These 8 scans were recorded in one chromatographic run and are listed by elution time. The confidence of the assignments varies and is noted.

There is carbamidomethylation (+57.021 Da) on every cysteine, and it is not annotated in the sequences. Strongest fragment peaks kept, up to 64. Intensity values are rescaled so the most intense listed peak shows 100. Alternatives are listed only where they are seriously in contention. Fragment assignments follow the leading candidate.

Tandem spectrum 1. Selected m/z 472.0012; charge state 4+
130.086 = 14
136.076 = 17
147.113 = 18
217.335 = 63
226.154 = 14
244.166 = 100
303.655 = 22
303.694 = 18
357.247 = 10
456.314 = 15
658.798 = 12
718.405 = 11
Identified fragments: y1 (147.11), y2 (244.17), y3 (357.25), y4 (456.31), b12 2+ (658.80), y1-NH3 (130.09), y2-H2O (226.15), Imm-Y (136.08)
Shortlist:
1) KN[Deamidated]GQELSHYSNGIVIPK 0.50
2) KNGQELSHYSN[Deamidated]GIVIPK 0.30
Precursor neutral mass: 1883.976 Da

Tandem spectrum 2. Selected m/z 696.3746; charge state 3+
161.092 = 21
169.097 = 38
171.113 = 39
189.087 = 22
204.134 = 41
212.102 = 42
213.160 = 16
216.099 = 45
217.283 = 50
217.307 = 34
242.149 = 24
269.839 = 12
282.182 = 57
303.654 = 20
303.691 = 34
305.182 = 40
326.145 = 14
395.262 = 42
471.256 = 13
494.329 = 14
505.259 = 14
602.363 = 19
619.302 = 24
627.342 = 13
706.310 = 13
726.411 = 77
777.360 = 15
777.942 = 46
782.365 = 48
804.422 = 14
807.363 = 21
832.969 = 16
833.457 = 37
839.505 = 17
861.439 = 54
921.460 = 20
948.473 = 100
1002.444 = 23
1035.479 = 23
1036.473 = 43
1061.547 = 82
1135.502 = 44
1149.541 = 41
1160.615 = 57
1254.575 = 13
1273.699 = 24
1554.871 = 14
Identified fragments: y5 (602.36), y7 (804.42), y8 (861.44), y9 (948.47), y10 (1061.55), y11 (1160.62), y12 (1273.70), y15 (1554.87), y15 2+ (777.94), b2 (189.09), y16-H2O 2+ (832.97), y16-NH3 2+ (833.46), a2 (161.09), internal PAI (282.18), internal PAII (395.26), internal PAIIV (494.33)
Shortlist:
1) TSSQQPAIIVLSGSDGRIEK at M+1 0.85
Elemental formula: C88H152N26O32; Bond coverage: 9 of 19; From protein: Acyl-CoA thioesterase/BAAT N-terminal domain-containing protein (IGS65_004830, A0AAX1K623); Location: 158-177; Organism: Streptococcus mutans; Precursor neutral mass: 2086.102 Da (M+1 peak)

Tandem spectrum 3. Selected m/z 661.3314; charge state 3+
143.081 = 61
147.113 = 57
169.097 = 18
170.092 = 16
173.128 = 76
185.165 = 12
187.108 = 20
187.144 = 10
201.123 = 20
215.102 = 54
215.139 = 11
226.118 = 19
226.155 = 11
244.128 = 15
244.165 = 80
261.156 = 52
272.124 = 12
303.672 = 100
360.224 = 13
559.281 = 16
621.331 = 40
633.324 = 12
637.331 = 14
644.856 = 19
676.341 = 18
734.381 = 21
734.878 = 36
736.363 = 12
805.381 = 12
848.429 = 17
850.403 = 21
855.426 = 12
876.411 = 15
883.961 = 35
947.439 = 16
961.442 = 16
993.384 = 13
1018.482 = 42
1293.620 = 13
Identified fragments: y1 (147.11), y2 (261.16), y3 (360.22), y5 (621.33), y6 (736.36), y7 (850.40), y14 2+ (855.43), b2 (143.08), b3 (272.12), b9 (1018.48), a3 (244.13)
Shortlist:
1) AAEYDRLQALNDFNVNK at M+1 0.99
Elemental formula: C86H133N25O29; Bond coverage: 9 of 16; From protein: DUF1003 domain-containing protein (IGS65_001795, A0AAX1K3G9); Location: 176-192; Organism: Streptococcus mutans; Precursor neutral mass: 1980.972 Da (M+1 peak)

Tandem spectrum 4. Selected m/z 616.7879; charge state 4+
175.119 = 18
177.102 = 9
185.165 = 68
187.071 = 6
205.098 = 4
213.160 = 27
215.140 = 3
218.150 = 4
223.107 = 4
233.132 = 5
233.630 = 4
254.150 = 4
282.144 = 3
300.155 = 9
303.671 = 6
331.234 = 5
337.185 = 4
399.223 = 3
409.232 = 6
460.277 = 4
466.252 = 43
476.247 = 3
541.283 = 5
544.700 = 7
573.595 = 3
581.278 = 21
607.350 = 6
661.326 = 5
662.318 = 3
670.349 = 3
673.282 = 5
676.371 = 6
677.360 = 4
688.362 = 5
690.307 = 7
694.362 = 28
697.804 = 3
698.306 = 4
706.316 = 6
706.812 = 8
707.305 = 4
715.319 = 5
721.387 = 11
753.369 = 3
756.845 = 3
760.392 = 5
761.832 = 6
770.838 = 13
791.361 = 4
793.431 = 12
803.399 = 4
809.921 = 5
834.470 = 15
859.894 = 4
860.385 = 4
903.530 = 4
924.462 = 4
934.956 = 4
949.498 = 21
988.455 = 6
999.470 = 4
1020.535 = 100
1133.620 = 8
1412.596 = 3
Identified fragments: y1 (175.12), y3 (409.23), y4 (466.25), y4 2+ (233.63), y5 (581.28), y6 (694.36), y7 (793.43), y14 2+ (791.36), y15 2+ (859.89), y15 3+ (573.60), b2 (187.07), b3 (300.16), b13 2+ (706.81), b14 2+ (770.84), b3-H2O (282.14), b13-H2O 2+ (697.80), b14-H2O 2+ (761.83), b13-H2O 2+ isotope (698.31)
Shortlist:
1) EGLMTTIHAYTGDQMVLDGPHR and a sodium ion in place of a proton (+21.982 Da), position not fixed by the fragments 0.90
From protein: Glyceraldehyde-3-phosphate dehydrogenase (gapC, Q8DVV3); Location: 173-194; Organism: Streptococcus mutans; Precursor neutral mass: 2463.122 Da

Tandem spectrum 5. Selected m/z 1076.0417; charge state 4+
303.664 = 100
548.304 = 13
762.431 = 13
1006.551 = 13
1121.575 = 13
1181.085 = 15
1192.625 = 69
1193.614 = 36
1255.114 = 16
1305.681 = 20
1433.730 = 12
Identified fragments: y5 (548.30), y7 (762.43), y9 (1006.55), y10 (1121.58), y11 (1192.63), b22 2+ (1181.09)
Shortlist:
1) VAYENTHFALENGFRPVVGTTGFTQEQIADLMTLSADKK at M+2 0.40
2) VAYENTHFALEN[Deamidated]GFRPVVGTTGFTQEQIADLMTLSADKK at M+1 0.15
Precursor neutral mass: 4300.138 Da (M+2 peak)

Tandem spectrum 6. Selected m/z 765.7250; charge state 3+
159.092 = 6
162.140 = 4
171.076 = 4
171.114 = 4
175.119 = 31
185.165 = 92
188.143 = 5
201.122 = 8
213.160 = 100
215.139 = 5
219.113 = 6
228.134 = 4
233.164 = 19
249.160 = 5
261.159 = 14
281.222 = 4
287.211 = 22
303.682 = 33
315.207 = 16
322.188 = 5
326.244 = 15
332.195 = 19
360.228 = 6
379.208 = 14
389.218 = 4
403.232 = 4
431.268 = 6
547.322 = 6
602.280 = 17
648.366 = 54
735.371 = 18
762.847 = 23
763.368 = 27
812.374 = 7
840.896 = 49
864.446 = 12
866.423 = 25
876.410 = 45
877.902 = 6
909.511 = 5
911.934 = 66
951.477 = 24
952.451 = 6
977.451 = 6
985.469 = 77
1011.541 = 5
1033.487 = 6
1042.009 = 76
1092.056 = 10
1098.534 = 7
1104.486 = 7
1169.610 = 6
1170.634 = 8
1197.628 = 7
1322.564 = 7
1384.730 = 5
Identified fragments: none
Shortlist: unknown
Precursor neutral mass: 2294.153 Da

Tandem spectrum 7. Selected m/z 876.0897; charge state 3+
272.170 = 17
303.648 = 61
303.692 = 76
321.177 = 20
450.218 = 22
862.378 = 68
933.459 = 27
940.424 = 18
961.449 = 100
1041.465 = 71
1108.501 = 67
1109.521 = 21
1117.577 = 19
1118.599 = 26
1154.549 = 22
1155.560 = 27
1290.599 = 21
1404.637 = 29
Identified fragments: y3 (321.18), y4 (450.22), y8 (940.42), y9 (1041.47), y10 (1154.55), y12 (1404.64), b8 (862.38), b9 (961.45), b10 (1108.50), b12-H2O (1290.60), y10 isotope (1155.56)
Shortlist:
1) RGQFDSGNVFLSYLTDDFLESSK at M+1 0.90
Elemental formula: C117H173N29O40; Bond coverage: 9 of 22; From protein: Nucleoid-associated protein (IGS65_002840, A0AAX1K402); Location: 52-74; Organism: Streptococcus mutans; Precursor neutral mass: 2625.247 Da (M+1 peak)

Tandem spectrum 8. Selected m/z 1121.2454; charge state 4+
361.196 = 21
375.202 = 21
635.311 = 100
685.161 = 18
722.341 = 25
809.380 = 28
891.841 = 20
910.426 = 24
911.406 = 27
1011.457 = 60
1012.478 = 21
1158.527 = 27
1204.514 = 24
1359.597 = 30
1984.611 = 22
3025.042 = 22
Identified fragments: y4 (375.20), y6 (635.31), y7 (722.34), y8 (809.38), y9 (910.43), y10 (1011.46), y11 (1158.53), y13 (1359.60)
Shortlist:
1) IQDTQN[Deamidated]QNFEIVMSLWGGDYPEGSTFYSNFTTSSPYNGGK at M+1 0.20
2) IQDTQNQN[Deamidated]FEIVMSLWGGDYPEGSTFYSNFTTSSPYNGGK at M+1 0.20
3) IQDTQNQNFEIVMSLWGGDYPEGSTFYSNFTTSSPYNGGK at M+2 0.10
Precursor neutral mass: 4480.952 Da (M+1 peak)

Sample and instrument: Sample source (organism): Streptococcus mutans serotype C. Conditions of this sample: material: cytoplasmic membrane; medium: Terleckyj defined medium; genotype: wild type. Digest: trypsin. MS instrument: Q Exactive HF.